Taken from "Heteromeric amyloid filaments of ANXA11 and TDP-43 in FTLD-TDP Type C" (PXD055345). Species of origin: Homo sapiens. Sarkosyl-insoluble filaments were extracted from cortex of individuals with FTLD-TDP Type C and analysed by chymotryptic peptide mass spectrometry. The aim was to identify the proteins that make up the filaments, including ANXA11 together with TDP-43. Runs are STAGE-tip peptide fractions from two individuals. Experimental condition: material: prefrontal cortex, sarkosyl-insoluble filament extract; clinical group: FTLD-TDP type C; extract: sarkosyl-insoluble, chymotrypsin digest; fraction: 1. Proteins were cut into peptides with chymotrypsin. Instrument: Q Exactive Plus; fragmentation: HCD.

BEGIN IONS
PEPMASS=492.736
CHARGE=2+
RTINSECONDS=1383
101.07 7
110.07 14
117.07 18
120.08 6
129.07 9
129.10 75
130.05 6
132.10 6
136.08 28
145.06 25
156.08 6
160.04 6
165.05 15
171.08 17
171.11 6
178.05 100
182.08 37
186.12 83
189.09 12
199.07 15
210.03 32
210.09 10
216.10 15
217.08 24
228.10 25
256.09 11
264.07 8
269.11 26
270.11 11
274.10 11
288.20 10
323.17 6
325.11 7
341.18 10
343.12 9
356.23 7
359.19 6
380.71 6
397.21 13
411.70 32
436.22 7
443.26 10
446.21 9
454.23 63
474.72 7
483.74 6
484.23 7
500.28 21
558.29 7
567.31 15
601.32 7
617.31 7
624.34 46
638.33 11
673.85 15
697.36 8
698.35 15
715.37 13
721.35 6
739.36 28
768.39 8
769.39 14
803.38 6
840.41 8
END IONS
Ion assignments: 182.08 (y1+ +Y), 269.11 (y2+ +S), 397.21 (y3+ +K), 454.23 (y4+ +G), 567.31 (y5+ +I), 624.34 (y6+ +G), 739.36 (y7+ +D), 840.41 (y8+ +T), 145.06 (b2+ +GS), 803.38 (b9+), 436.22 (y4-H2O+), 721.35 (y7-H2O+), 411.70 (y8-H2O++), 228.10 (b3-H2O+), 343.12 (b4-H2O+), 698.35 (b8-H2O+), 117.07 (a2+), 483.74 (parent-H2O++), 256.09 (internal TDG-H2O), 274.10 (internal TDG), 356.23 (internal GIGK), 136.08 (imm(Y))
Peptide: GSTDGIGKSY
How sure: 99%
PTMs: none; Molecular formula: C41H65N11O17; Bond coverage: 8 of 9; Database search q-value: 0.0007; Observed mass: 983.457 Da; Residues whose order the peaks leave open: G1-S2